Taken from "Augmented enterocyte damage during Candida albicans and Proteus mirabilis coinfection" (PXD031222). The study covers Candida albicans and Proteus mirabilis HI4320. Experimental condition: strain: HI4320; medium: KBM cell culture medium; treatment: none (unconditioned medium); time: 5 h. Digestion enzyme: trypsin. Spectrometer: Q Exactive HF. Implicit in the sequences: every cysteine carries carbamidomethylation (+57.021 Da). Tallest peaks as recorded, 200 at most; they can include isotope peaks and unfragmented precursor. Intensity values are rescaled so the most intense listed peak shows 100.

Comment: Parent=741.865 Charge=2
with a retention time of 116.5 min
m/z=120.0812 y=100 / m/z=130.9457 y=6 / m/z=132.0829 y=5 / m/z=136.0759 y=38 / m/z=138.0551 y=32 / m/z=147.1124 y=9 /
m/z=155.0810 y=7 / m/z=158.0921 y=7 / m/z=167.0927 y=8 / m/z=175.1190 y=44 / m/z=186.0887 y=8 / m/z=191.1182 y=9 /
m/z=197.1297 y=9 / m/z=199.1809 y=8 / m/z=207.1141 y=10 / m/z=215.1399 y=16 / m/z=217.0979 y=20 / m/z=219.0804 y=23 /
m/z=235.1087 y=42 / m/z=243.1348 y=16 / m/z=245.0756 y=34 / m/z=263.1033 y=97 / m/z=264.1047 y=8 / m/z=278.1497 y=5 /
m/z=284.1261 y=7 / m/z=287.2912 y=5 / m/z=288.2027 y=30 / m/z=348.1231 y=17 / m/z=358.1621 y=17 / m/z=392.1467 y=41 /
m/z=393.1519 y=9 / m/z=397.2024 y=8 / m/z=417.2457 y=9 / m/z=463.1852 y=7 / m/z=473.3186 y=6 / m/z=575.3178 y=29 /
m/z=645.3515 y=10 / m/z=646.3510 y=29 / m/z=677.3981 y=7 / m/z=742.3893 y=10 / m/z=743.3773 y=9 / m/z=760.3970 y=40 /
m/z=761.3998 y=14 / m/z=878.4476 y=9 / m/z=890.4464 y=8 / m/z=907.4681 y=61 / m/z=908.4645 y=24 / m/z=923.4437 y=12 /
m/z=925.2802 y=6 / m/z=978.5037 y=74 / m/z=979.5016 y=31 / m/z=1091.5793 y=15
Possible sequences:
1. FDELAFNAGTLER (0.99)
Mods: none
Formula: C66H99N17O22
Calculated monoisotopic mass: 1481.7151 Da
Matched intensity: 71%
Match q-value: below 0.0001
Protein match: YbaK/aminoacyl-tRNA synthetase-associated domain-containing protein (PMI0656, B4ESZ5)
Position in protein: 127-139
Species: Proteus mirabilis
Peak labels: imm F at 120.08, y1-NH3 at 158.09, y1 at 175.12, internal NA at 186.09, internal TL-H2O at 197.13, internal TL at 215.14, a2 at 235.11, internal EL at 243.13, internal DE at 245.08, b2 at 263.10, b2 13C at 264.10, internal DEL at 358.16, b3 at 392.15, b3 13C at 393.15, y3 at 417.25, y5 at 575.32, y6 at 646.35, y7 at 760.40, y7 13C at 761.40, y8-NH3 at 890.45, y8 at 907.47, y8 13C at 908.46, y9 at 978.50, y9 13C at 979.50, y10 at 1091.58